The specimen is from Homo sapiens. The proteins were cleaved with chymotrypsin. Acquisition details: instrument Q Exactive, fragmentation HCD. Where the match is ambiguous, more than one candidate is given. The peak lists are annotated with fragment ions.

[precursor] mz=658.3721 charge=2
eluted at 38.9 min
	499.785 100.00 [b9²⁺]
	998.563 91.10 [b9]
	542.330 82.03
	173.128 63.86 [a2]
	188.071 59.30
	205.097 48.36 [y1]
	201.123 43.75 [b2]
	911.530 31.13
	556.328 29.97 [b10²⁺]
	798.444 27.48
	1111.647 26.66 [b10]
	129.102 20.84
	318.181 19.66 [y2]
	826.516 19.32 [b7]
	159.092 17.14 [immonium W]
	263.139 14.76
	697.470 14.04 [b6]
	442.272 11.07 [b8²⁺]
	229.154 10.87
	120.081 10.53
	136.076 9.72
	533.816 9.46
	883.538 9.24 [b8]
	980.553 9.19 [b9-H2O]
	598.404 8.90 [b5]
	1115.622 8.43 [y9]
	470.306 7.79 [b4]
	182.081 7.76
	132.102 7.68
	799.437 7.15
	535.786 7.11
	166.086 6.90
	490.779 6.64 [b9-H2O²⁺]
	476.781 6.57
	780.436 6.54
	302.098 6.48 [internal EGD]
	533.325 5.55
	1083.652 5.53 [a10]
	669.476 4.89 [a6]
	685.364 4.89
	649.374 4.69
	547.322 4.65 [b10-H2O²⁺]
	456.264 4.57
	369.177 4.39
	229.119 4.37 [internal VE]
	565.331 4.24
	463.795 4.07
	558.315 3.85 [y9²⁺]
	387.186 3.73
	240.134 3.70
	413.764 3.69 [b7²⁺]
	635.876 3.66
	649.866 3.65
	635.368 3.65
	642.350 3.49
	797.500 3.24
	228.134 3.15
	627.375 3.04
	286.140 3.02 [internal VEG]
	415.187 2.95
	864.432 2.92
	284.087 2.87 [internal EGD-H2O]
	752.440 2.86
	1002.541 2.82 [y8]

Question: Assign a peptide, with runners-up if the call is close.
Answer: TVIRKVEGDIW
Assignment confidence: 99%

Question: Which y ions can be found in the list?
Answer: y1, y2, y8 and y9.

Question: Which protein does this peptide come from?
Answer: Large ribosomal subunit protein mL49 (MRPL49, Q13405), residues 108 to 118.

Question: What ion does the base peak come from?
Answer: Peak at m/z 499.785, assigned b9²⁺: the first 9 residues (TVIRKVEGD), charge 2+.